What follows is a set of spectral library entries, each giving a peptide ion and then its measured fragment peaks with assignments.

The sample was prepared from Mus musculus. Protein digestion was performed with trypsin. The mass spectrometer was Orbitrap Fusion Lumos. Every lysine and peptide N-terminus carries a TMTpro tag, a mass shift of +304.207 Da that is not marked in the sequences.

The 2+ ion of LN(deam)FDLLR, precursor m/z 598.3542
110.071 / 1
112.087 / 1 [immonium R-17]
115.086 / 1
116.070 / 1
120.080 / 2 [immonium F]
136.075 / 1
155.974 / 1
156.112 / 2
158.092 / 6 [y1-17]
158.695 / 1
166.028 / 1
175.118 / 43 [y1]
175.127 / 2
177.605 / 1
184.700 / 1
201.122 / 1
227.175 / 1 [internal-LL]
230.169 / 9
233.179 / 2
245.075 / 3
257.816 / 2
263.101 / 2 [internal-N(deam)F]
271.176 / 9 [y2-17]
274.186 / 2
277.129 / 1
288.203 / 3 [y2]
305.214 / 6 [whole tag]
376.185 / 3 [internal-FDL]
378.129 / 7 [internal-N(deam)FD]
384.259 / 4 [y3-17]
388.959 / 1
390.302 / 7 [a1]
391.376 / 1
401.286 / 72 [y3]
418.297 / 19 [b1]
436.307 / 4
491.212 / 3 [internal-N(deam)FDL]
499.287 / 2 [y4-17]
516.312 / 4 [y4]
533.324 / 43 [b2]
577.846 / 2
584.819 / 1
589.348 / 2 [precursor-18^2+]
663.380 / 100 [y5]
680.391 / 6 [b3]
691.975 / 1
732.401 / 4
760.397 / 2 [y6-18]
761.382 / 6 [y6-17]
778.405 / 37 [y6]
795.417 / 53 [b4]
805.303 / 2
891.498 / 3
908.499 / 19 [b5]
959.858 / 1
966.533 / 6
979.303 / 1
979.548 / 2
1017.536 / 6
1021.566 / 10
1034.558 / 28
1053.662 / 2
1063.564 / 3
1066.563 / 2
Probability correct: 0.99

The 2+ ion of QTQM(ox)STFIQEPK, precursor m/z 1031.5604
120.586 / 2
122.143 / 2
147.140 / 2
147.486 / 2
149.200 / 3
149.218 / 4
149.230 / 5
149.922 / 2
151.433 / 2
151.445 / 2
175.119 / 2
217.964 / 2
225.371 / 2
230.169 / 4
233.180 / 5
305.214 / 7 [whole tag]
343.208 / 4
348.255 / 4
364.183 / 2
372.874 / 2
433.272 / 8 [b1]
451.319 / 4 [y1]
458.235 / 3
488.935 / 2
534.320 / 7 [b2]
548.372 / 41 [y2]
579.775 / 2
585.960 / 3
632.406 / 3
659.401 / 4 [y3-18]
662.378 / 10 [b3]
677.415 / 6 [y3]
722.624 / 3
788.444 / 5 [y4-17]
805.474 / 8 [y4]
871.328 / 3
896.449 / 4 [b5]
915.481 / 4
933.490 / 3 [b6-64]
986.432 / 100
997.503 / 3 [b6]
1000.445 / 4
1013.643 / 7
1063.537 / 3
1080.557 / 6 [b7-64]
1144.563 / 4 [b7]
1193.647 / 8 [b8-64]
1257.637 / 3 [b8]
1321.699 / 5 [b9-64]
1450.746 / 6 [b10-64]
1837.969 / 5
1844.002 / 4
1998.120 / 7
Probability correct: 0.99